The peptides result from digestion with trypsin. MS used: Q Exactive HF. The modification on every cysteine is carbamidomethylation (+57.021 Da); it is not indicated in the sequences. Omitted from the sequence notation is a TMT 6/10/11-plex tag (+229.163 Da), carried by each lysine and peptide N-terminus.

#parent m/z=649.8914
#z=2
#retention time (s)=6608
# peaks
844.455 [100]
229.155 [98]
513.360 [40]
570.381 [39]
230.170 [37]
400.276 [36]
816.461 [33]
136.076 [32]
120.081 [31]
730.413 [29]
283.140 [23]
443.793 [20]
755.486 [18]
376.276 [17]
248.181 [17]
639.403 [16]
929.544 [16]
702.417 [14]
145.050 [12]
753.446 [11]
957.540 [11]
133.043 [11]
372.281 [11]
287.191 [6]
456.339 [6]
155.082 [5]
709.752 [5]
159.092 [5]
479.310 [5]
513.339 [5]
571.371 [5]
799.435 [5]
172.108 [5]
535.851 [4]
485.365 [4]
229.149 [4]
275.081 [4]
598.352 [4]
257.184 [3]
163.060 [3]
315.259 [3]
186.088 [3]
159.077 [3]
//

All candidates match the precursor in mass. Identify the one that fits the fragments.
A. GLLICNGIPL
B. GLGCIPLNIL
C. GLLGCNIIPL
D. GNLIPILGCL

Option C.

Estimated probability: 0.99
Peaks accounted for: 844.455 b_6+, 229.155 y_2+, 513.360 b_3+, 570.381 b_4+, 230.170 cleaved tag, 400.276 b_2+, 816.461 a_6+, 730.413 b_5+, 929.544 a_7+, 702.417 a_5+, 957.540 b_7+, 133.043 immonium C(cam), 372.281 a_2+, 287.191 b_1+, 485.365 a_3+, 275.081 internal CN